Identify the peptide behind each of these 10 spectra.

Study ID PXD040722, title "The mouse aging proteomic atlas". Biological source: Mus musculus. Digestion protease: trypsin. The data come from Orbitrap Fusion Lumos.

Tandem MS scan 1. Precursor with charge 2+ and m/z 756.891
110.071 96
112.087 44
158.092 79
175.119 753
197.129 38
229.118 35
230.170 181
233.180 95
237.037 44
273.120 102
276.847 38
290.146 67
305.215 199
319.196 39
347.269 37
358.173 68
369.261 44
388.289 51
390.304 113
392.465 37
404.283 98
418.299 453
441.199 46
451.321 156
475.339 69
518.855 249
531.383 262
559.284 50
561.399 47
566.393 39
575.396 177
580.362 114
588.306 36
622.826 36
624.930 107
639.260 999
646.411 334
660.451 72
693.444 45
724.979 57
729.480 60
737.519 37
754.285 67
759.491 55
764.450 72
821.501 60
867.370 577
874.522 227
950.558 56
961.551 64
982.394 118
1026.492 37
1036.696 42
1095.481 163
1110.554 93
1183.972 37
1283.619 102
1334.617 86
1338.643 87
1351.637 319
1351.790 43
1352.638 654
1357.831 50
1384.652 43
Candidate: [+304.2071]-LIDLDSC[+45.9877]IDR, 90%
Fragment matches: immonium R-NH3 (112.087); y1-NH3+ (158.092); y1+ (175.119); internal-ID (229.118); internal-SC[+45.9877] (237.037); y2-NH3+ (273.120); y2+ (290.146); tag ion (305.215); a1+ (390.304); b1+ (418.299); b2+ (531.383); y5+ (639.260); b3+ (646.411); y6+ (754.285); b4+ (759.491); y7+ (867.370); b5+ (874.522); b6+ (961.551); y8+ (982.394); y9+ (1095.481); b7+ (1110.554)

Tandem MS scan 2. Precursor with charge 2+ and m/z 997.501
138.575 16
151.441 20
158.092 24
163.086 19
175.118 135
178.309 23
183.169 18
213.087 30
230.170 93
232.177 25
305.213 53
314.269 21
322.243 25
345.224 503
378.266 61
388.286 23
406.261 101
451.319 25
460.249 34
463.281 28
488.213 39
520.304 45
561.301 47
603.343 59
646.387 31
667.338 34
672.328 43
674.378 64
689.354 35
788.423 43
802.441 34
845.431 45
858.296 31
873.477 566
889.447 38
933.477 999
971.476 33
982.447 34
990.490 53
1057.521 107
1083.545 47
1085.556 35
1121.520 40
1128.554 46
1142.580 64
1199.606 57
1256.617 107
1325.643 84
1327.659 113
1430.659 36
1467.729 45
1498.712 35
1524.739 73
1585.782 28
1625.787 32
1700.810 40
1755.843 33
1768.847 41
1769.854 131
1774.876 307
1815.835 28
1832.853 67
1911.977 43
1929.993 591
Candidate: [TMTpro]-TGGM[Oxidation]AGGGPDALQTDGLR, 99%
Cleavages seen: 15 of 17
Fragment matches: y1-NH3+ (158.092); y1+ (175.118); tag ion (305.213); y3+ (345.224); a1+ (378.266); b1+ (406.261); y4+ (460.249); b2+ (463.281); b3+ (520.304); y5+ (561.301); b4-CH4SO+ (603.343); b4+ (667.338); y6-NH3+ (672.328); b5-CH4SO+ (674.378); y6+ (689.354); b7-CH4SO+ (788.423); y7+ (802.441); y8+ (873.477); y9-NH3+ (971.476); b10-CH4SO+ (1057.521); y10+ (1085.556); b10+ (1121.520); b11-CH4SO+ (1128.554); y11+ (1142.580); y12+ (1199.606); y13+ (1256.617); y14+ (1327.659); y17-CH4SO+ (1524.739); b15-CH4SO+ (1585.782)

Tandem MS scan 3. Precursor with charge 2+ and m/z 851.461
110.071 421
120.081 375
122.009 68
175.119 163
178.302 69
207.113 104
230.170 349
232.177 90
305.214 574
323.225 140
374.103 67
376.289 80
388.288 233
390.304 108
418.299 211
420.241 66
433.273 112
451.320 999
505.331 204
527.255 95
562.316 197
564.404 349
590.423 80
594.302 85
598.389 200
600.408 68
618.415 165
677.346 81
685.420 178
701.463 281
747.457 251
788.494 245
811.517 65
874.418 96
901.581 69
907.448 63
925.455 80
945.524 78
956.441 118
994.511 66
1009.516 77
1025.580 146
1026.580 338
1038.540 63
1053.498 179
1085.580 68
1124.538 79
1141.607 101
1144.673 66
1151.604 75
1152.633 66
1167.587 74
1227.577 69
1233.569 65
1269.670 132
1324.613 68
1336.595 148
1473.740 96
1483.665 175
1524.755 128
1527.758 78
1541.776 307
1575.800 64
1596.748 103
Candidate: [TMTpro]-EQDFTLIFQTR, 90%
Cleavages seen: 5 of 10
Fragment matches: immonium F (120.081); y1+ (175.119); tag ion (305.214); b2+ (562.316); b3+ (677.346); b5-H2O+ (907.448); b5+ (925.455); y8+ (1025.580); b6+ (1038.540)

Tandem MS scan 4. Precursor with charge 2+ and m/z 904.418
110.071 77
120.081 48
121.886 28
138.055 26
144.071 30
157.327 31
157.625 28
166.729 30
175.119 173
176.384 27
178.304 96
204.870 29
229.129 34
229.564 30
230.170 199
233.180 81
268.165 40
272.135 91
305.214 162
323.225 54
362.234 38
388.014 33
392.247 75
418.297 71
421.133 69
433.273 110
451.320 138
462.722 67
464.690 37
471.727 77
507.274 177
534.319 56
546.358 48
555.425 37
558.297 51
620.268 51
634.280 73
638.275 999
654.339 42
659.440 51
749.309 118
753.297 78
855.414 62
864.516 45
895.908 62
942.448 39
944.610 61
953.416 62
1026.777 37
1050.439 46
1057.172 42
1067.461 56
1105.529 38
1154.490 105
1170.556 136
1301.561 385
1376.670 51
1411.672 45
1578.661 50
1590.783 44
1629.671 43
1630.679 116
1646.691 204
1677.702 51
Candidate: [+304.2071]-SDFSNSLDSLC[+45.9877]NR, 90%
Fragment matches: immonium F (120.081); y1+ (175.119); y2-NH3+ (272.135); tag ion (305.214); b1+ (392.247); y3-NH3+ (421.133); b2+ (507.274); y5-H2O+ (620.268); y5+ (638.275); b3+ (654.339); y6+ (753.297); b5+ (855.414); precursor-NH3++ (895.908); b6+ (942.448); y8+ (953.416); y9-NH3+ (1050.439); y9+ (1067.461); y10+ (1154.490); b8+ (1170.556); y11+ (1301.561)

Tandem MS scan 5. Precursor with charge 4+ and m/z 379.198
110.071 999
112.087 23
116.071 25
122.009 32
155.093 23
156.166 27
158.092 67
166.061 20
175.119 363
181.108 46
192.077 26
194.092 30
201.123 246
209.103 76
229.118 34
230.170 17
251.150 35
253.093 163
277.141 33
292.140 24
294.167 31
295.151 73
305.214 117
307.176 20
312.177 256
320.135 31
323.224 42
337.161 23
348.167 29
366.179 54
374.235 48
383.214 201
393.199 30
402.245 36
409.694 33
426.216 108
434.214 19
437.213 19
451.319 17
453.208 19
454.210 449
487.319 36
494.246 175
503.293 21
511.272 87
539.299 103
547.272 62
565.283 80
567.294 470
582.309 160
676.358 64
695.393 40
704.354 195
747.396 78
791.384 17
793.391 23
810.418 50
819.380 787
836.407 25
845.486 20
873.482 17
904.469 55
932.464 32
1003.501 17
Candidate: [+304.2071]-C[+45.9877]LHDIAQAHR, 90%
Fragment matches: immonium H (110.071); immonium R-NH3 (112.087); y1-NH3+ (158.092); y1+ (175.119); internal-AH-CO (181.108); internal-DI-CO (201.123); internal-AH (209.103); internal-DI (229.118); internal-LH (251.150); internal-HD (253.093); y2-H2O+ (294.167); y2-NH3+ (295.151); tag ion (305.214); y2+ (312.177); internal-QAH (337.161); internal-LHD (366.179); y3+ (383.214); a1+ (426.216); internal-HDIA (437.213); b1+ (454.210); y4-NH3+ (494.246); y4+ (511.272); a2+ (539.299); y5-NH3+ (565.283); b2+ (567.294); y5+ (582.309); a3+ (676.358); y6+ (695.393); b3+ (704.354); a4+ (791.384); y7-NH3+ (793.391); y7+ (810.418); b4+ (819.380); a5+ (904.469); b5+ (932.464); b6+ (1003.501)

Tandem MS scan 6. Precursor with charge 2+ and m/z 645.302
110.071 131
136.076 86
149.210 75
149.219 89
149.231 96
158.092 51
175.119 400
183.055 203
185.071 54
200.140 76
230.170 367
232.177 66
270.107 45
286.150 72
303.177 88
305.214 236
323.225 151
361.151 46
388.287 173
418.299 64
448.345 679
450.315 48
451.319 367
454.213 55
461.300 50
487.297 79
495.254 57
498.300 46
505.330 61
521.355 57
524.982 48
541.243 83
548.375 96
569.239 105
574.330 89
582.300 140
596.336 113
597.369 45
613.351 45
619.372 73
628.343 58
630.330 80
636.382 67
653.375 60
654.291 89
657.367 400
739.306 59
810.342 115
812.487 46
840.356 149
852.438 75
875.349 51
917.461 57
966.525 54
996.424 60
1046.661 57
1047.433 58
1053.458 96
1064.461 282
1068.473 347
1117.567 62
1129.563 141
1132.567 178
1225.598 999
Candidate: [+304.2071]-C[+45.9877]DM[+15.9949]SALQR, 90%
Fragment matches: y1-NH3+ (158.092); y1+ (175.119); y2-NH3+ (286.150); y2+ (303.177); tag ion (305.214); b1+ (454.213); y4+ (487.297); a2+ (541.243); b2+ (569.239); y5+ (574.330); y6-CH4SO+ (657.367); b4-CH4SO+ (739.306); b5-CH4SO+ (810.342)

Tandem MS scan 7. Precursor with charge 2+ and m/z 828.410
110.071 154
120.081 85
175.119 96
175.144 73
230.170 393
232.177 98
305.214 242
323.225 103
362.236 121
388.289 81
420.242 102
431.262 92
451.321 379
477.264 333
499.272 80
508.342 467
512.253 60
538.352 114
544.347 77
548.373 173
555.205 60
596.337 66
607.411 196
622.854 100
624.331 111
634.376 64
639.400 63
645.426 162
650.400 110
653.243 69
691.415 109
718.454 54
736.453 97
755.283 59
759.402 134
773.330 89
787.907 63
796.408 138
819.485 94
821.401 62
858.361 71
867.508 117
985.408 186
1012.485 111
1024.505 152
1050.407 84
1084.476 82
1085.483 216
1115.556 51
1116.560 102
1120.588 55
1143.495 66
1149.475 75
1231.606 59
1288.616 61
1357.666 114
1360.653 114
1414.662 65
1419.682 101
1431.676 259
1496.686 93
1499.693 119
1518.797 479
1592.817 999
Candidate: [+304.2071]-GDFC[+45.9877]M[+15.9949]EVGK[+304.2071], 90%
Fragment matches: immonium F (120.081); tag ion (305.214); b1+ (362.236); y1+ (451.321); b2+ (477.264); y2+ (508.342); a3+ (596.337); y3+ (607.411); b3+ (624.331); y4+ (736.453); b4+ (773.330); precursor-CH4SO++ (796.408); b6-CH4SO+ (985.408); b7-CH4SO+ (1084.476); y7-CH4SO+ (1115.556)

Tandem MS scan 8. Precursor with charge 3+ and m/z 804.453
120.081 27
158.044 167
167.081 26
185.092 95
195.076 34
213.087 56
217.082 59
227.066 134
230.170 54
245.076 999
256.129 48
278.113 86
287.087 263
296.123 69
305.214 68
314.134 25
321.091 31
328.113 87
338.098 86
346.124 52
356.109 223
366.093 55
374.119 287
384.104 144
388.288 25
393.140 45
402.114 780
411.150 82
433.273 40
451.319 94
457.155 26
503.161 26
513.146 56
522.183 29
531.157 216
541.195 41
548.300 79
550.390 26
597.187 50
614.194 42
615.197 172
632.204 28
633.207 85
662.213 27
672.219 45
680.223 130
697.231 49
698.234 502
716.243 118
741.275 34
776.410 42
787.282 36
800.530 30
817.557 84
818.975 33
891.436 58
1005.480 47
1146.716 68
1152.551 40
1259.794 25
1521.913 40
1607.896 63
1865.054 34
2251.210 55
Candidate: [TMTpro]-QDLDDNFISLEPLRK[TMTpro], 90%
Cleavages seen: 9 of 14
Fragment matches: immonium F (120.081); tag ion (305.214); b1+ (433.273); y1+ (451.319); b2+ (548.300); b4+ (776.410); y4-NH3+ (800.530); y4+ (817.557); b5+ (891.436); b6+ (1005.480); y7+ (1146.716); b7+ (1152.551); y8+ (1259.794)

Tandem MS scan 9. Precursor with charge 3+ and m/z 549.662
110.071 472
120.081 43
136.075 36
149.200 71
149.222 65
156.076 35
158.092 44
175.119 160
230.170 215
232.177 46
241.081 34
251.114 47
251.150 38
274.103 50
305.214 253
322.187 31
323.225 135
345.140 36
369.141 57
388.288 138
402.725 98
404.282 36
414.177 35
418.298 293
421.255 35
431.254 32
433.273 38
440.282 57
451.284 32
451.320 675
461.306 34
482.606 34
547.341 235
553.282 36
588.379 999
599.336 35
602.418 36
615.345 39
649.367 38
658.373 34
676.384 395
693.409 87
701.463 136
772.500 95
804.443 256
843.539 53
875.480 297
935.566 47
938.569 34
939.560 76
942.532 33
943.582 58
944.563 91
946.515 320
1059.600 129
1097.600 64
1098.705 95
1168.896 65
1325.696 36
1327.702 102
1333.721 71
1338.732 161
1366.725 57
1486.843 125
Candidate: [TMTpro]-LEEQAALHK[TMTpro], 99%
Cleavages seen: 8 of 8
Fragment matches: immonium H (110.071); internal-LH (251.150); tag ion (305.214); internal-ALH (322.187); b1+ (418.298); y1+ (451.320); b2+ (547.341); y2+ (588.379); y8++ (615.345); b3-H2O+ (658.373); b3+ (676.384); y3+ (701.463); y4+ (772.500); b4+ (804.443); y5+ (843.539); b5+ (875.480); b6+ (946.515); b7+ (1059.600)

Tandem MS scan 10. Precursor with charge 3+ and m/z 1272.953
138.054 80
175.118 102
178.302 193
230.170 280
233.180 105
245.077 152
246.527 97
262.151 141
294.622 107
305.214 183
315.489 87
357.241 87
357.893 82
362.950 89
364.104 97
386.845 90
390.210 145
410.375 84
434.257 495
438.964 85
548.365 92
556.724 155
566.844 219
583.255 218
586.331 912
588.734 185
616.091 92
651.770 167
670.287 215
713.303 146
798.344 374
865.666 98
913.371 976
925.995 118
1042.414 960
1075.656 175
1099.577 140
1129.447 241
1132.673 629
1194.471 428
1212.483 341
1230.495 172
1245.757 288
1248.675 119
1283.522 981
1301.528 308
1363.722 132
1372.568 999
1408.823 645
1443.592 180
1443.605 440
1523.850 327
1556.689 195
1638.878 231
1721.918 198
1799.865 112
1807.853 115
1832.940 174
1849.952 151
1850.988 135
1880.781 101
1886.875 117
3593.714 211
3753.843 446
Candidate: [+304.2071]-EC[+45.9877]SQDESTAAAIFTVQM[+15.9949]DDYLGGK[+304.2071]PVQSR, 90%
Fragment matches: y1+ (175.118); internal-DE (245.077); y2+ (262.151); tag ion (305.214); y3+ (390.210); b1+ (434.257); y8++ (566.844); b2+ (583.255); y5+ (586.331); b3+ (670.287); b4+ (798.344); b5+ (913.371); b6+ (1042.414); y7+ (1075.656); b7+ (1129.447); y8+ (1132.673); b8-H2O+ (1212.483); b8+ (1230.495); y9+ (1245.757); b9-H2O+ (1283.522); b9+ (1301.528); b10+ (1372.568); y10+ (1408.823); b11+ (1443.605); y11+ (1523.850); b12+ (1556.689); y12+ (1638.878); y13-CH4SO+ (1721.918)